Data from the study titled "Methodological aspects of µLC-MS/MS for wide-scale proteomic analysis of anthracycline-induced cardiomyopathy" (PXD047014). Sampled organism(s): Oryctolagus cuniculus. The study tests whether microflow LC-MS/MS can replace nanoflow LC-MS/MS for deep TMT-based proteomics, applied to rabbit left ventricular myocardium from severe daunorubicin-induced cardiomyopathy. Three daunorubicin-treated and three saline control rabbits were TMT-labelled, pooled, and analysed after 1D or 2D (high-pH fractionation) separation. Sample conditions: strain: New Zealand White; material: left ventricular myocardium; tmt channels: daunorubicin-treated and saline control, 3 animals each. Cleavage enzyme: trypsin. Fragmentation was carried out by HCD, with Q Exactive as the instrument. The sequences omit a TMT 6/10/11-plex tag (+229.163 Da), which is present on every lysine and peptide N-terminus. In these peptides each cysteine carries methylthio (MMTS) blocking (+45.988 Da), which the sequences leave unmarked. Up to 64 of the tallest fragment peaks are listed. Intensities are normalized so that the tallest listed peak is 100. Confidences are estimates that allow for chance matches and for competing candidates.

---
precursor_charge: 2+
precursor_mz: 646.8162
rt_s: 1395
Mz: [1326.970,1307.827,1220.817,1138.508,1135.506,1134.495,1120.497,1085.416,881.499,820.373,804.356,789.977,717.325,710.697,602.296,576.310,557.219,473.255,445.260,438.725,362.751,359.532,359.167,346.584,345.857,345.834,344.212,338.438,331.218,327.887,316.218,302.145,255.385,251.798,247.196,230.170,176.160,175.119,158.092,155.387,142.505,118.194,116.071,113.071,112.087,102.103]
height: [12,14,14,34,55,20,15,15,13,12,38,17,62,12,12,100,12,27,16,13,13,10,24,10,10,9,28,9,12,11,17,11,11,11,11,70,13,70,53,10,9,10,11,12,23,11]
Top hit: NEEDSLGGSR
Assignment confidence: 0.95
Alternatives: none in contention
PTMs: only the fixed ones; Cleavages seen: 6 of 9; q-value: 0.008; From protein: 2-methoxy-6-polyprenyl-1,4-benzoquinol methylase, mitochondrial (COQ5, G1T897); Position in protein: 157-166; Taxon: Oryctolagus cuniculus; Precursor neutral mass: 1291.618 Da; Order not shown by the fragments: L6-S9
Annotation: 175.119 -> y1 +R, 576.310 -> y6, 820.373 -> y8 +ED, 344.212 -> b1 +N, 473.255 -> b2 +E, 602.296 -> b3 +E, 717.325 -> b4 +D, 804.356 -> b5 +S, 158.092 -> y1-NH3, 302.145 -> y3-NH3, 359.167 -> y4-NH3, 316.218 -> a1, 445.260 -> a2, 112.087 -> Imm-R-NH3, 230.170 -> whole tag